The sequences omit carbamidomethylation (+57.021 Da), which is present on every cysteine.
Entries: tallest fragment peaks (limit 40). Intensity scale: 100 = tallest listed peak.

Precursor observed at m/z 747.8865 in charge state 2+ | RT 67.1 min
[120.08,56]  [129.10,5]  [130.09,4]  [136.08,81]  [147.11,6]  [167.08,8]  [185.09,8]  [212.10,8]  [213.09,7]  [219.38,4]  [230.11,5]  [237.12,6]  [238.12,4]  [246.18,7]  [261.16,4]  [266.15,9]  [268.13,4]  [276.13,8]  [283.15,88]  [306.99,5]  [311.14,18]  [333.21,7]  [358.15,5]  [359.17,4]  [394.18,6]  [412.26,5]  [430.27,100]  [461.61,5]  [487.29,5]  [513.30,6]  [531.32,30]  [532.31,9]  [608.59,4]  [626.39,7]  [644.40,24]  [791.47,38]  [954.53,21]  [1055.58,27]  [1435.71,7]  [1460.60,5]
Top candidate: YFQTYFLTPSVK picked at isotope +1 [more likely than not]; YFQ(deam)TYFLTPSVK [less likely]
Either deamidation, or the instrument picked a heavier isotope.
Source protein: Guanine nucleotide-binding protein-like 1 (GNL1, P36915)
Residues: 397-408
Precursor neutral mass: 1493.758 Da (M+1 peak)
What each peak is for the first candidate: Imm-F 120.08, y1-H2O 129.10, y1-NH3 130.09, Imm-Y 136.08, y1 147.11, PS-H2O internal 167.08, PS internal 185.09, QT-H2O internal 212.10, QT internal 230.11, y2 246.18, FL internal 261.16, FQ internal 276.13, a2 283.15, b2 311.14, y3 333.21, y4-H2O 412.26, y4 430.27, y5-H2O 513.30, y5 531.32, y6-H2O 626.39, y6 644.40, y7 791.47, y8 954.53, y9 1055.58

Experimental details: Source species: Homo sapiens. Proteolysis: trypsin. The data were collected using HCD fragmentation.